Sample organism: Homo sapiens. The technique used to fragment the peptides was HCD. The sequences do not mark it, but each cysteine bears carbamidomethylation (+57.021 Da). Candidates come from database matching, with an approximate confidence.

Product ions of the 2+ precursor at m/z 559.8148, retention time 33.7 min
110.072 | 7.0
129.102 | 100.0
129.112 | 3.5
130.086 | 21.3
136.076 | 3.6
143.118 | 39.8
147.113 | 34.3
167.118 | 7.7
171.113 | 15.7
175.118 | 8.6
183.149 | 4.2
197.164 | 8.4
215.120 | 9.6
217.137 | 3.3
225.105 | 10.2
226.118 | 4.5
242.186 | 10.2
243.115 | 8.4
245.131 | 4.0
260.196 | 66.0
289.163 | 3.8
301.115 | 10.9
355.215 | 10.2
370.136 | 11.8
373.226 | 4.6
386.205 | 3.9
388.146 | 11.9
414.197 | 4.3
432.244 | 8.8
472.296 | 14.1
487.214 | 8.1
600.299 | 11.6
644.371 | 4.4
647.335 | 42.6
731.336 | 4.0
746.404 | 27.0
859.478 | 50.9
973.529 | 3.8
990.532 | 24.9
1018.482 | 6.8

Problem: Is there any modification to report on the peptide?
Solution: No, there is none to report.

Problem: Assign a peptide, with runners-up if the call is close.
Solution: KMLVSGAGDIK (very high)

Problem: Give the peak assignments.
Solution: y1-H2O = 129.102 | y1-NH3 = 130.086 | y1 = 147.113 | int(ML-CO) = 217.137 | y2-H2O = 242.186 | b2-NH3 = 243.115 | int(ML) = 245.131 | y2 = 260.196 | int(GAGD) = 301.115 | b3-H2O = 355.215 | b3 = 373.226 | y4 = 432.244 | b4 = 472.296 | y7 = 647.335 | y8 = 746.404 | y10 = 990.532

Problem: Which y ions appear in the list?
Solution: y1, y2, y4, y7, y8 and y10.

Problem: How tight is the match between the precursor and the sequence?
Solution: The calculated m/z is 559.8155, so the error is -1.3 ppm.

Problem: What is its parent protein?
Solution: T-complex protein 1 subunit zeta (CCT6A, P40227), residues 45 to 55 (shared; other genes: 1).